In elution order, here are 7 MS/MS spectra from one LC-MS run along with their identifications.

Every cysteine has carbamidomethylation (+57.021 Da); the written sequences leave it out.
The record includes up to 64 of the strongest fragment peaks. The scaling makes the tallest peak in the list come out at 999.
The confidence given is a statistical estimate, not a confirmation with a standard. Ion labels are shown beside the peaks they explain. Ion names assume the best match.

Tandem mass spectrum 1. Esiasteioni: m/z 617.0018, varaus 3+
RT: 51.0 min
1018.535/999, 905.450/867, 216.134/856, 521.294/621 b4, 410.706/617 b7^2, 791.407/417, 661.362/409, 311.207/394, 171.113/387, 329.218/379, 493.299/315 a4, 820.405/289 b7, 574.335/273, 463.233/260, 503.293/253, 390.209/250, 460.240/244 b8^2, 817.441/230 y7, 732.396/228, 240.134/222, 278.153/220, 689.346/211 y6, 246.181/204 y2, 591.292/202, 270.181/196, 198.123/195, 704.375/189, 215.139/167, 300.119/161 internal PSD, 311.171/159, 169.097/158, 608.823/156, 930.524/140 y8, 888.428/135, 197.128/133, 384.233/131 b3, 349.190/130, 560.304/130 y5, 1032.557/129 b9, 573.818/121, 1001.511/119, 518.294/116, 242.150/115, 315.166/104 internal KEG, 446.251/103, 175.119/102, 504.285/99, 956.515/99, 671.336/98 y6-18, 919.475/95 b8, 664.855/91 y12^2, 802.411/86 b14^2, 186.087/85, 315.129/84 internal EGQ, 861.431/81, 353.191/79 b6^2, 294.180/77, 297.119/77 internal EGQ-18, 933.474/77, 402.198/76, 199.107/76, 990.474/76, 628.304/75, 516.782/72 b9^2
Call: RLNHPSDVLKEGQEVK 0.99
Probable second peptide in the scan: SKLNSLQNAMK [z=2] - 216.134 -> b2, 278.153 -> y2, 329.218 -> b3, 349.190 -> y3, 463.233 -> y4, 591.292 -> y5, 704.375 -> y6, 791.407 -> y7, 905.450 -> y8, 956.515 -> b9, 1018.535 -> y9

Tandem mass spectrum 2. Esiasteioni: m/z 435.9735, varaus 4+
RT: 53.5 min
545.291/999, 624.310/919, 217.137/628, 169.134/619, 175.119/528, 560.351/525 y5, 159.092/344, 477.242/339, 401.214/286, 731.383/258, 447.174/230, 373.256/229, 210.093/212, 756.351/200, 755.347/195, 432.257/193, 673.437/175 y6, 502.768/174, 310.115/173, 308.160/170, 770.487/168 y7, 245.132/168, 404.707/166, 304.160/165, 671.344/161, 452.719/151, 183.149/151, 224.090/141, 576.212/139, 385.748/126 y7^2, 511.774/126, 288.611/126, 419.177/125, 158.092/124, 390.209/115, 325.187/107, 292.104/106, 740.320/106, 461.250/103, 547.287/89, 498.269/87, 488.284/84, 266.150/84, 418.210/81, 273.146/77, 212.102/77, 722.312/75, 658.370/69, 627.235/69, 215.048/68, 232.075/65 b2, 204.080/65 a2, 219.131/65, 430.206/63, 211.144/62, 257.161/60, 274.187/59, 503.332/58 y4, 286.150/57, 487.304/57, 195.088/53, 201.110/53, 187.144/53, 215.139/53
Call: ACSEGHESLPLGSIRK 0.90
Probable second peptide in the scan: HGDHEWGDVVR [z=3] - 175.119 -> y1, 195.088 -> b2, 274.187 -> y2, 310.115 -> b3, 373.256 -> y3, 447.174 -> b4, 488.284 -> y4, 576.212 -> b5, 731.383 -> y6

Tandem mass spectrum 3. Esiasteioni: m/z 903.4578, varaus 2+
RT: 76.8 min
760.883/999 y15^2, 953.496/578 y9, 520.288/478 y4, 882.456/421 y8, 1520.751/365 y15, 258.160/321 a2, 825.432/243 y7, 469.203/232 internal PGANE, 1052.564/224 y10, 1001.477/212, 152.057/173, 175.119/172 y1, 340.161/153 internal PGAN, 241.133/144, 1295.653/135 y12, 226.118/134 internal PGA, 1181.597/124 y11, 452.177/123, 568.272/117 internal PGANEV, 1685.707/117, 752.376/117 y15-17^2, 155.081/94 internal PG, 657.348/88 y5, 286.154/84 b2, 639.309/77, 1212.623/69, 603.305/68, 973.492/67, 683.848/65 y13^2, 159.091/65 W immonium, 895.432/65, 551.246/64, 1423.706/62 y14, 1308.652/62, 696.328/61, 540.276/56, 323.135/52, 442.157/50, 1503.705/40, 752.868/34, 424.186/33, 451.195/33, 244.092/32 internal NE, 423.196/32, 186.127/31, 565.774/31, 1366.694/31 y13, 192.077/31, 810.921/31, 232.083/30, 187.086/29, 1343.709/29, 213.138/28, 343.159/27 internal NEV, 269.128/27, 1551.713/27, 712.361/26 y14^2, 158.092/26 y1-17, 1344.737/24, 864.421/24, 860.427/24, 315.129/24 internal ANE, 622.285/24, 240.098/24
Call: WVPGANEVAGPAHPFTR 0.99

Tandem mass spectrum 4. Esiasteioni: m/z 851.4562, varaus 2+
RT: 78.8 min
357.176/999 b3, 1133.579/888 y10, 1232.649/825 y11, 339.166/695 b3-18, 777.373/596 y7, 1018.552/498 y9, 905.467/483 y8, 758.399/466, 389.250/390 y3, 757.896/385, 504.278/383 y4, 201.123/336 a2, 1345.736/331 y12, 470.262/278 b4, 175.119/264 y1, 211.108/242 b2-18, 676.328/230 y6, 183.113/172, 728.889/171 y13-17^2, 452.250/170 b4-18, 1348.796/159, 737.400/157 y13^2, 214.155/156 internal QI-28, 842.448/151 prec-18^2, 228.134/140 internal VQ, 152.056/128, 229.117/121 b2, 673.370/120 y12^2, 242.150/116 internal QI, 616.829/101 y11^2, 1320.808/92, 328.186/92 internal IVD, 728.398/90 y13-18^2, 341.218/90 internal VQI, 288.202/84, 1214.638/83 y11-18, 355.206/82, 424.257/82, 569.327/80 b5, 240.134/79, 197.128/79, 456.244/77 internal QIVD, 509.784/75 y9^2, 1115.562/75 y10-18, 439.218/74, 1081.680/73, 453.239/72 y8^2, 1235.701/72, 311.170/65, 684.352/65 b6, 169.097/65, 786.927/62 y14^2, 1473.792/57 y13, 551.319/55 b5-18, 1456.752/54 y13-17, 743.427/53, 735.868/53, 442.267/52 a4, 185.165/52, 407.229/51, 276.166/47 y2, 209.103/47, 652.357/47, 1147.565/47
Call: EVQIVDLKTGDDLTR 0.99

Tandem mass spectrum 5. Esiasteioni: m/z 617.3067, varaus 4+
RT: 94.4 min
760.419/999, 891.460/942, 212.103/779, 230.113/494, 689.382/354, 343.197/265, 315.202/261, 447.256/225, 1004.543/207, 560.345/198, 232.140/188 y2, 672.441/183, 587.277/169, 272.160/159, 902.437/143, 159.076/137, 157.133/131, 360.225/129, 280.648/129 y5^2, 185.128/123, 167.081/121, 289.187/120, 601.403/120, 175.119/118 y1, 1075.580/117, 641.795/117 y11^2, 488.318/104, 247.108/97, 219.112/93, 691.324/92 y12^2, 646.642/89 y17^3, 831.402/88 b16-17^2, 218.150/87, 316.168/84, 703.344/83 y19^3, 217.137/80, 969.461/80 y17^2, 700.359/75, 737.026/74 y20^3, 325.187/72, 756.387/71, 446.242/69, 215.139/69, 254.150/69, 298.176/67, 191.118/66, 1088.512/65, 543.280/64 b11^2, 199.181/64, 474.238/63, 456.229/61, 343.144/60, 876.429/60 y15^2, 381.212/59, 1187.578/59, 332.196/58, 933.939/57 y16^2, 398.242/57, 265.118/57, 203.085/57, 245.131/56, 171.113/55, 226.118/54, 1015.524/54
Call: SGLTGLADNQKVSFEMLDGRDGR 0.90
Probable second peptide in the scan: ASALMAELSAAAK [z=2] - 159.076 -> b2, 218.150 -> y2, 230.113 -> b3, 289.187 -> y3, 343.197 -> b4, 360.225 -> y4, 447.256 -> y5, 474.238 -> b5, 689.382 -> y7, 760.419 -> y8, 891.460 -> y9, 1004.543 -> y10, 1075.580 -> y11

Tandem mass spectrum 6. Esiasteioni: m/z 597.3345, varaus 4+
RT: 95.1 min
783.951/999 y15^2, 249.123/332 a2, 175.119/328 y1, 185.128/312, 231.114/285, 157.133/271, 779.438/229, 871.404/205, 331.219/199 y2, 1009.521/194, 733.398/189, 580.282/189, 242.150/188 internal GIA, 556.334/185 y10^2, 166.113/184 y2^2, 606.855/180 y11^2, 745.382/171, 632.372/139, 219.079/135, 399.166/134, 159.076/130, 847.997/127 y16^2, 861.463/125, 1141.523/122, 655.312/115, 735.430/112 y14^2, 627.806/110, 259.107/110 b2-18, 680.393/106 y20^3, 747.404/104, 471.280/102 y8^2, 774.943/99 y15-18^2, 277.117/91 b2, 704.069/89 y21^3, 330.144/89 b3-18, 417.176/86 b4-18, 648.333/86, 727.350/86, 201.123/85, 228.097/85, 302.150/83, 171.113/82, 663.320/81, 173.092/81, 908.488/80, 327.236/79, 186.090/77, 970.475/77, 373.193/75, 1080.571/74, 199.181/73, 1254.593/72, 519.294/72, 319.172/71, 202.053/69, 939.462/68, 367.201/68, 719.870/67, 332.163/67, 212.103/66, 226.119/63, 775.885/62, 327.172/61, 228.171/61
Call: EFASASVKPSGLTGIALTPLDRR 0.90

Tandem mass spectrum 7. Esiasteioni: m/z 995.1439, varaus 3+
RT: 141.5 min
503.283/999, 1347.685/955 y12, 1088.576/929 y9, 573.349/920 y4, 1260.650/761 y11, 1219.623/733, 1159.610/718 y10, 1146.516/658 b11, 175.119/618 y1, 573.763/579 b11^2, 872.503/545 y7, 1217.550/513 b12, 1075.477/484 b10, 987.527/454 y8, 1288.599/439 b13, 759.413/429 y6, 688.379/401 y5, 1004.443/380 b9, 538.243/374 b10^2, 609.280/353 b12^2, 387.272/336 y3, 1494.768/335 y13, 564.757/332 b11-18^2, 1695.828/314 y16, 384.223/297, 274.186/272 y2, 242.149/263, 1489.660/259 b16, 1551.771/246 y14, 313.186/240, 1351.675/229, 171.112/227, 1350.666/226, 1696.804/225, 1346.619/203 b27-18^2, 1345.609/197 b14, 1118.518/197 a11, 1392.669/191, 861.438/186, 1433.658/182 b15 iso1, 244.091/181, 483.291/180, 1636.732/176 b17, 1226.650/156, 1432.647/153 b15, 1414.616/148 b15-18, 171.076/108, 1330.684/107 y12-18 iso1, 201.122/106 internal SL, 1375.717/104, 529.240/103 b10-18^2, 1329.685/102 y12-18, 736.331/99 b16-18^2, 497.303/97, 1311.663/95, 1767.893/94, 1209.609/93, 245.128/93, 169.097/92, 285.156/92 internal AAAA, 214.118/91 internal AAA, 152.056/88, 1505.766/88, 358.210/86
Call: DMTANRDSLAAAAGSGFSTATDLADWLVR 0.99

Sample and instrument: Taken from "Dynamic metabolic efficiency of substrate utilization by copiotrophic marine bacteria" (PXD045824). The study's record names Alteromonas macleodii and Ruegeria pomeroyi DSS-3. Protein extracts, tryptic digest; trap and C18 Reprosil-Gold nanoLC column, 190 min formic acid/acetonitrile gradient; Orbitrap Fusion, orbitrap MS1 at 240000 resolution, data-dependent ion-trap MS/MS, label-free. The sample: strain: DSS-3; material: cells; medium: glucose + acetate. Cleaved with trypsin. Measurements were performed with Orbitrap Fusion as the instrument.